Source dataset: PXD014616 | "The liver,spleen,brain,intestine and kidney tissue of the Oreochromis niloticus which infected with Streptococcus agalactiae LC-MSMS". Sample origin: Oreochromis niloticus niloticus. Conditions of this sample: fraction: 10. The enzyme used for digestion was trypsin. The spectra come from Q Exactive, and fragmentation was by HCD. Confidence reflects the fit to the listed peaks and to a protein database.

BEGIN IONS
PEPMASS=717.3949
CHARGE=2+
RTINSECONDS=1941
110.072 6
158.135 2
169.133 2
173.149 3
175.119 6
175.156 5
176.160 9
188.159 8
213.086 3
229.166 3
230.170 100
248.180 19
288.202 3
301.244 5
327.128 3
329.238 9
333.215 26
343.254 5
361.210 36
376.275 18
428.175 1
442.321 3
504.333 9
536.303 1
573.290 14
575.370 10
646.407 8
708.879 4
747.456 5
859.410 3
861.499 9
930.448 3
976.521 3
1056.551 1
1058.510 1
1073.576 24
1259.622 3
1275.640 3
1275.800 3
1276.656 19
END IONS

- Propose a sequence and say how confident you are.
    [+229.1629]-MPDNTAAQK[+229.1629] (0.99)

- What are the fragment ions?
  213.086  internal PD
230.170  whole tag
327.128  internal PDN
333.215  a1
361.210  b1
376.275  y1
428.175  internal PDNT
504.333  y2
573.290  b3
575.370  y3
646.407  y4
708.879  parent-NH3^2
747.456  y5
859.410  b6
861.499  y6
930.448  b7
976.521  y7
1056.551  y8-NH3
1058.510  b8
1073.576  y8

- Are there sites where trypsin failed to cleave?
  No site was missed.

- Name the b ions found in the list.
  b1, b3, b6, b7 and b8.

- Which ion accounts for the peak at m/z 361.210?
  mz=361.210; ion=b1; description=the first residue (M), charge 1+

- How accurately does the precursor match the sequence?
  From the calculated m/z, 717.3948, an error of +0.2 ppm follows.